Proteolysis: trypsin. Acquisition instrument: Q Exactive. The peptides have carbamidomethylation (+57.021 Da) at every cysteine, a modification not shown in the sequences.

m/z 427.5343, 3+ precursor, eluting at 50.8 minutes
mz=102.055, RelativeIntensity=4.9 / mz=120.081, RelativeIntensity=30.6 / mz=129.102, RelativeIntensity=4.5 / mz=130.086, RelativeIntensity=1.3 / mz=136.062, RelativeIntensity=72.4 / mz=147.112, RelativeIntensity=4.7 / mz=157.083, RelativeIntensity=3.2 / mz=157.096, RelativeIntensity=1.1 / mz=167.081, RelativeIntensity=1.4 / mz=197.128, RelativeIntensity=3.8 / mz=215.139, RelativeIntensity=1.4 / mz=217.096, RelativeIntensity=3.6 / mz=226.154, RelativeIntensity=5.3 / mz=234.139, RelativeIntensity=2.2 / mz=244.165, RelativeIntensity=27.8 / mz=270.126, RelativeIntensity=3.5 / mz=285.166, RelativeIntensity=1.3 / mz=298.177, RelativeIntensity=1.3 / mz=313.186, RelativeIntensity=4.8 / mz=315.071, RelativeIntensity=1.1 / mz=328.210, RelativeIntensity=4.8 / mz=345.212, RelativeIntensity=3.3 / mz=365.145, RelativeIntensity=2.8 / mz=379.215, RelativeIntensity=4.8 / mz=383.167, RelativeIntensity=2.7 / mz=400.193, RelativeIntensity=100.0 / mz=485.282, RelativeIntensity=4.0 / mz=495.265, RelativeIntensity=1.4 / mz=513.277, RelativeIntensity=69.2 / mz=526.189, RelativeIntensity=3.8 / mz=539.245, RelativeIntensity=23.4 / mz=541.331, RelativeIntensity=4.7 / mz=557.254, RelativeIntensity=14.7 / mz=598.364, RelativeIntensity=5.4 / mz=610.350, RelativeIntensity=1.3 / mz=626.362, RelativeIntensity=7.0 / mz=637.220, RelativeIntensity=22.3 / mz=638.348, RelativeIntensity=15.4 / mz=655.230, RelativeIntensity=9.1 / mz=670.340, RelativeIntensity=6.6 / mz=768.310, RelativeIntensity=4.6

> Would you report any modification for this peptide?
Yes, phosphorylation on S9.

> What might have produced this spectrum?
RAGDLLEDS(+79.97)PK
Confidence in the match: 0.99

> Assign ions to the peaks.
b4 at 400.193, b5 at 513.277, y2 at 244.165, y5-H2O at 637.220, y5-H3PO4 at 557.254, y5 at 655.230, b6 at 626.362, y6-H3PO4 at 670.340, a6 at 598.364, y2-H2O at 226.154, immonium E at 102.055, y3-H3PO4 at 313.186, y1 at 147.112, y6 at 768.310, y1-H2O at 129.102, a5 at 485.282, y4 at 526.189, b4-NH3 at 383.167, b5-H2O at 495.265, y1-NH3 at 130.086, b3 at 285.166, y3-H3PO4 2+ at 157.096

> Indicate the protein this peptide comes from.
Heparin binding growth factor (HDGF, H9YWW7, Macaca mulatta), residues 173 to 183 (shared; other genes: 1).